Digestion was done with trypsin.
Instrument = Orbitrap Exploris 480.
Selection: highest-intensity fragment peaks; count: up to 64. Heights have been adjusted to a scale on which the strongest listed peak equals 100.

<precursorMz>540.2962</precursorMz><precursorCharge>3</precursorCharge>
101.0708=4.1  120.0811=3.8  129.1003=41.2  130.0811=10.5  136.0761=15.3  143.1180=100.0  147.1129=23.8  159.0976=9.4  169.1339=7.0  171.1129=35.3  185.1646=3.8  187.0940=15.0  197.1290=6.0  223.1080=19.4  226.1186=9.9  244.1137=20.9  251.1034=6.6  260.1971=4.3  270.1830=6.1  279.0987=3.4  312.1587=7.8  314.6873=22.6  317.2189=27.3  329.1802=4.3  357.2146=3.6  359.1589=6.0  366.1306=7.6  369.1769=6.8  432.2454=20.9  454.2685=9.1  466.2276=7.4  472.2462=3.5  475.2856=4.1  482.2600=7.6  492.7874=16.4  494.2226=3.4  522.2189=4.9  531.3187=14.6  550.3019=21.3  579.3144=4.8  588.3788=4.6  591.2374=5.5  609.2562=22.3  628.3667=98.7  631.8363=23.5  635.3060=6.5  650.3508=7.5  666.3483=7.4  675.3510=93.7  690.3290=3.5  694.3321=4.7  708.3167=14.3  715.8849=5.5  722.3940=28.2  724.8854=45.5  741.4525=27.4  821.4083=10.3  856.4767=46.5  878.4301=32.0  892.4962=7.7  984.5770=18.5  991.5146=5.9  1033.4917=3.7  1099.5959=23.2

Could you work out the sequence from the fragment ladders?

The precursor, m/z 540.2962 with charge state 3+, has neutral mass 1617.867 Da.

The y ladder begins at 19.018 (water plus a proton) and is read from the C-terminus:
y1 147.1129: +128.0951 = K
y2 260.1971: +113.0842 = L/I
y3 317.2189: +57.0218 = G
y4 432.2454: +115.0265 = D
y5 531.3187: +99.0733 = V
y6 628.3667: +97.0480 = P
y7 741.4525: +113.0858 = L/I
y8 856.4767: +115.0242 = possibly D
y9 984.5770: +128.1003 = K
y10 1099.5959: +115.0189 = D
What remains between the final y ion and the whole peptide (MH+)? 519.28 = a stretch that the mass alone does not identify

Stepping through the b ions from the N-terminus, beginning from a proton (1.007):
b2 171.1129: +170.1056 = a gap consistent with A + V, or G + L/I
b3 270.1830: +99.0701 = V
b4 357.2146: +87.0316 = S
b6 635.3060: +278.0914 = a gap consistent with D + Y, or F + M, or M + M(+15.99)
b8 878.4301: +243.1241 = a gap consistent with D + K, or R + S
b9 991.5146: +113.0845 = L/I

Joining the ladders at b 357.2146 and y 1099.5959: 163.07 = Y

Result: {170.1056}VSYDK{115.0242}LPVDGLK, incomplete where a mass is shown. Read L as L or I.

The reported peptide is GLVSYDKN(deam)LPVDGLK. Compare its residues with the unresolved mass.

GL weighs 170.106, for the gap of 170.1056.
N(deam) weighs 115.027, for the gap of 115.0242.
Calculated mass 1617.861 Da; observed 1617.867 Da.

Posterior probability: 0.99
Fragment annotation:
m/z 143.1180: a(2)
m/z 628.3667: y(6)
m/z 675.3510: y(12)(2+)
m/z 856.4767: y(8)
m/z 724.8854: y(13)(2+)
m/z 171.1129: b(2)
m/z 878.4301: b(8)
m/z 741.4525: y(7)
m/z 317.2189: y(3)
m/z 147.1129: y(1)
m/z 631.8363: y(11)(2+)
m/z 1099.5959: y(10)
m/z 314.6873: y(6)(2+)
m/z 550.3019: y(10)(2+)
m/z 432.2454: y(4)
m/z 223.1080: SY-28 internal
m/z 984.5770: y(9)
m/z 492.7874: y(9)(2+)
m/z 136.0761: imm(Y)
m/z 531.3187: y(5)
m/z 454.2685: KN(deam)LP internal
m/z 366.1306: SYD internal
m/z 482.2600: PVDGL internal
m/z 666.3483: y(12)-18(2+)
m/z 169.1339: PV-28 internal
m/z 369.1769: PVDG internal
m/z 251.1034: SY internal
m/z 635.3060: b(6)
m/z 270.1830: b(3)
m/z 197.1290: PV internal
m/z 359.1589: DKN(deam) internal
m/z 991.5146: b(9)
m/z 715.8849: y(13)-18(2+)
m/z 522.2189: YDKN(deam) internal
m/z 260.1971: y(2)
m/z 357.2146: b(4)
m/z 494.2226: SYDK internal
m/z 279.0987: YD internal